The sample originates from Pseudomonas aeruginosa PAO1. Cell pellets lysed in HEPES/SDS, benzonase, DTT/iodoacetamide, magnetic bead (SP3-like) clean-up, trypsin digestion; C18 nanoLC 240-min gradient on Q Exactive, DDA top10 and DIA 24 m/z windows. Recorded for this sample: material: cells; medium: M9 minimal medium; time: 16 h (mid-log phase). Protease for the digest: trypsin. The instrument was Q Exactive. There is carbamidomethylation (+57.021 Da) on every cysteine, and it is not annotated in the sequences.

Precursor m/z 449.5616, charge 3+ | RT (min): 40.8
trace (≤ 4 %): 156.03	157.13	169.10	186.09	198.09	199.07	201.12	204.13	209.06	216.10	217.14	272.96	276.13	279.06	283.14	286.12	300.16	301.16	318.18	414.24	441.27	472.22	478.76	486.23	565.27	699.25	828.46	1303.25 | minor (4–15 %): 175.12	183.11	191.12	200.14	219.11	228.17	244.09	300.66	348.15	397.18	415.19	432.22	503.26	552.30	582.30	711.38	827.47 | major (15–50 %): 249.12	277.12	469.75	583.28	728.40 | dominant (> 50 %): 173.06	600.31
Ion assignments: int PA = 169.10, b2 = 173.06, int AF-CO = 191.12, y2 = 204.13, a3 = 216.10, int AF = 219.11, int VK = 228.17, b3 = 244.09, int FE-CO = 249.12, int GAF = 276.13, int FE = 277.12, int PAN = 283.14, int NNG = 286.12, y3-H2O = 300.16, y6++ = 300.66, y3 = 318.18, int AFE = 348.15, int PANN = 397.18, y8++ = 414.24, y4-NH3 = 415.19, y4 = 432.22, y9-H2O++ = 469.75, y9++ = 478.76, y5-NH3 = 486.23, y5 = 503.26, y10++ = 552.30, y6-NH3 = 583.28, y6 = 600.31, y7-NH3 = 711.38, y7 = 728.40, y8 = 827.47
Candidate sequences:
  DGAFEVKPANNGK	confident
Elemental formula: C58H91N17O20; Precursor mass error: +0.3 ppm; Intensity explained: 85%; Cleavages seen: 10 of 12; From protein: UPF0339 protein PA0329 (PA0329, Q9I6G2); Protein positions: 53-65; Order not shown by the fragments: D1-G2, G12-K13